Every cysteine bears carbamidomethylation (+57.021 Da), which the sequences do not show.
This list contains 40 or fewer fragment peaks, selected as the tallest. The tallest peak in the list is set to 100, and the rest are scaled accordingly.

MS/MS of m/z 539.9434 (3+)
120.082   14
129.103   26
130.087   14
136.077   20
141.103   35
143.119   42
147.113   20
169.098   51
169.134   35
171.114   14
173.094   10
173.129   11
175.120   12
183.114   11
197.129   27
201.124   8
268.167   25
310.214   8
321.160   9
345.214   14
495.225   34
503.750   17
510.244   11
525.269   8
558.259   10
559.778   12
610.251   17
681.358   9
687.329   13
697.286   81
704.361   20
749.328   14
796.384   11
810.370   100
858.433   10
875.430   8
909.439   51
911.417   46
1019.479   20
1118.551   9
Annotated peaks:
  175.120 y1 +R
  875.430 y8
  1019.479 y10 +GS
  510.244 y10++
  1118.551 y11 +V
  559.778 y11++
  201.124 b2 +VT
  183.114 b2-H2O
  173.129 a2
Putative peptide: VTEAVVGSGEEADKAR
Reliability: 90%
PTMs: none
Theoretical neutral mass: 1616.8006 Da
Precursor error: +4.8 ppm
Intensity explained: 11%
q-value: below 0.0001
Neutral mass: 1616.808 Da
Stretches of unproven order: V1-T2, E3-V5, G7-S8, G9-A15

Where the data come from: Species of origin: Arabidopsis thaliana. Sample conditions: strain: Col-0; genotype: wild type; material: seedlings (cotyledons); treatment: lincomycin; time: 6 days after sowing; extract: soluble protein fraction. Proteolysis was carried out with trypsin. Spectra from Q Exactive.